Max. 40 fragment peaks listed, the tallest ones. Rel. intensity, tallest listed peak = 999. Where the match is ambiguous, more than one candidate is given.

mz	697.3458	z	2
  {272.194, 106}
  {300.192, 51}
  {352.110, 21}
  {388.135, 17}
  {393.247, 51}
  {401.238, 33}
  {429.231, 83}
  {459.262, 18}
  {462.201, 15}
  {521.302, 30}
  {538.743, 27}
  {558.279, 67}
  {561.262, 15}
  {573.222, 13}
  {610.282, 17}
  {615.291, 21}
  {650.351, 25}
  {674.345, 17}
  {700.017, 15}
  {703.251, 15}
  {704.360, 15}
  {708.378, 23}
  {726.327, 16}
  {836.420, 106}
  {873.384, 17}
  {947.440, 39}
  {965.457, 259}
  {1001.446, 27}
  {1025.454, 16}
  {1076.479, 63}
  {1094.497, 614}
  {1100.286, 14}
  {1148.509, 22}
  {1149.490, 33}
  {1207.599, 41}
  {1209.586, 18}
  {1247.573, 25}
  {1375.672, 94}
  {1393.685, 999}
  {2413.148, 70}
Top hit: K(+58.01)LEEEGEQFVK
Match probability: 0.75
Close rivals: none of these (0.25)
Measured neutral mass: 1392.677 Da
Fragment matches:
272.194 a2
300.192 b2
388.135 internal EEE
393.247 y3
401.238 a3
429.231 b3
462.201 internal GEQF
521.302 y4
538.743 y9-H2O^2
558.279 b4
615.291 b10-H2O^2
650.351 y5
726.327 b6-H2O
836.420 y7
873.384 b7
947.440 y8-H2O
965.457 y8
1001.446 b8
1076.479 y9-H2O
1094.497 y9
1148.509 b9
1207.599 y10
1247.573 b10
1393.685 prec

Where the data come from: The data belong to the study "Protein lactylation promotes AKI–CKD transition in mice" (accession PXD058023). In terms of species, the sample is from Mus musculus. Sample details: material: kidney. Digest: trypsin. The instrument used was timsTOF Pro. Fragment m/z values are singly charged equivalents where a charge could be assigned, and as recorded otherwise.